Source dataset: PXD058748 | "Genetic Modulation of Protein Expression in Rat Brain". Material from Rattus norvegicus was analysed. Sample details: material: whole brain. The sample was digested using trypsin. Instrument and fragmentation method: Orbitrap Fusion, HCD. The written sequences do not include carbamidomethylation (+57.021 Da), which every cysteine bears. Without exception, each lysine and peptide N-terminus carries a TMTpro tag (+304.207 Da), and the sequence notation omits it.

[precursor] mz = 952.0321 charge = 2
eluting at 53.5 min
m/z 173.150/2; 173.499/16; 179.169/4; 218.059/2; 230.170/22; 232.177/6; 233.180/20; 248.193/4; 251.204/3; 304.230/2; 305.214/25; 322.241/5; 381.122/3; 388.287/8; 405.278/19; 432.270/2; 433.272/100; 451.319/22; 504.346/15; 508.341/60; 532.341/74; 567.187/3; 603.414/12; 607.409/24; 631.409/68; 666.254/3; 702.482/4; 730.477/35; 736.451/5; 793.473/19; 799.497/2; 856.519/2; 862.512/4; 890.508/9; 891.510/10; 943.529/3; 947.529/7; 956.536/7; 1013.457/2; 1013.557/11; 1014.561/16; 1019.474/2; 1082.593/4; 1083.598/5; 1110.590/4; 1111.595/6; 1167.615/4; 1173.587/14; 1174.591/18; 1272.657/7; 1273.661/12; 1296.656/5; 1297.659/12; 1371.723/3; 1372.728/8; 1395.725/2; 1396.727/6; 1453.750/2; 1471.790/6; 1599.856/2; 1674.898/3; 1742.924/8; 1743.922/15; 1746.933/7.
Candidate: QVVVCGYGEVGK [secure, 99%]
PTMs: only the fixed ones
Theoretical neutral mass: 1902.0530 Da
Error: -1.8 ppm
Matched intensity: 75%
Cleavages seen: 11 of 11
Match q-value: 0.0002
Precursor neutral mass: 1902.050 Da
Residues the ladder does not order: none
Ions assigned:
b1 433.272
b2 532.341
b3 631.409
y2 508.341
b4 730.477
tag ion 305.214
y3 607.409
y1 451.319
y5 793.473
a1 405.278
y8 13C 1174.591
a2 504.346
y8 1173.587
a3 603.414
y7 1013.557
b5 13C 891.510
b5 890.508
y6 956.536
y9 1272.657
b6 947.529
b7 13C 1111.595
a7 13C 1083.598
y4 736.451
b9 1296.656
b7 1110.590
a7 1082.593
a5 862.512
a4 702.482
b8 1167.615
internal CGY 381.122
y10 1371.723
internal CG 218.059
b10 1395.725